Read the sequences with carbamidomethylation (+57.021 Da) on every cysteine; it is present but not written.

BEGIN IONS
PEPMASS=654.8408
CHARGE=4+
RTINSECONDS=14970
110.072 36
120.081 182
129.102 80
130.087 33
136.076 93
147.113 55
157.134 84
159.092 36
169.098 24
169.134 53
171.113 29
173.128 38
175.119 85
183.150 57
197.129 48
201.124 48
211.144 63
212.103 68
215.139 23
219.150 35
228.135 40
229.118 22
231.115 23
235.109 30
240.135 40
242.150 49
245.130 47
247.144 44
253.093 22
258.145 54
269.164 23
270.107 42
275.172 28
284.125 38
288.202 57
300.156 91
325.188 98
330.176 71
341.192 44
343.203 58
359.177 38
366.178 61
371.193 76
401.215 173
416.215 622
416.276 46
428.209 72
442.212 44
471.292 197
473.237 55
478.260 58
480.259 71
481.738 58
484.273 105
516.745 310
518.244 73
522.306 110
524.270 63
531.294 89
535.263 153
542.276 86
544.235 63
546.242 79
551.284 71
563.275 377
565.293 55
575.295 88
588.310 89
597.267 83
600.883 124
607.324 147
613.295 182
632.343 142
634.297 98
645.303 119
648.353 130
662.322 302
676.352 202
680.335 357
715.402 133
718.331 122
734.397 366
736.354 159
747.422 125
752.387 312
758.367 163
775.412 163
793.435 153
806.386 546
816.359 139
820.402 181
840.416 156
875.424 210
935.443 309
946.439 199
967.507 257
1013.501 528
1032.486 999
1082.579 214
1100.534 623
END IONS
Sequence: ALDALQLAEKYPVATPEGWFPGDK (confidence 0.90)
Mods: none
Explained intensity: 27%
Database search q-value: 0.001
Neutral mass: 2615.334 Da
Order not shown by the fragments: A1-D3, Q6-T15, P16-E17, G18-F20, P21-D23
Interpreted peaks: 120.081: Imm-F | 129.102: y1-18 | 130.087: y1-17 | 136.076: Imm-Y | 147.113: y1 | 157.134: a2 | 159.092: Imm-W | 270.107: int(PGD) | 284.125: int(PEG) | 300.156: b3 | 366.178: y6-18^2+ | 371.193: b4 | 416.215: y4 | 484.273: b5 | 516.745: y9^2+ | 648.353: b12-18^2+ | 806.386: y7 | 1032.486: y9

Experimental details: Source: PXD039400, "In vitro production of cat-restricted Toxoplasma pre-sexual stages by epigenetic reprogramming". The study's record names Homo sapiens and Toxoplasma gondii RH. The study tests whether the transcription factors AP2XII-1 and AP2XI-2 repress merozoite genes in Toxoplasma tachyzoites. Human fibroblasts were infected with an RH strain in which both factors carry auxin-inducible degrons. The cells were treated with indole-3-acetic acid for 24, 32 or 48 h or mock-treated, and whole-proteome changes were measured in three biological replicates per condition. Sample conditions: strain: RH AP2XII-1 mAID / AP2XI-2 mAID; material: infected human foreskin fibroblast cells; genotype: AP2XII-1 and AP2XI-2 conditional double knockdown (auxin-inducible degron); treatment: indole-3-acetic acid (AP2 depletion); time: 48 h; medium: DMEM with 10% fetal bovine serum. Cleaved with trypsin. Mass spectrometer: Q Exactive HF.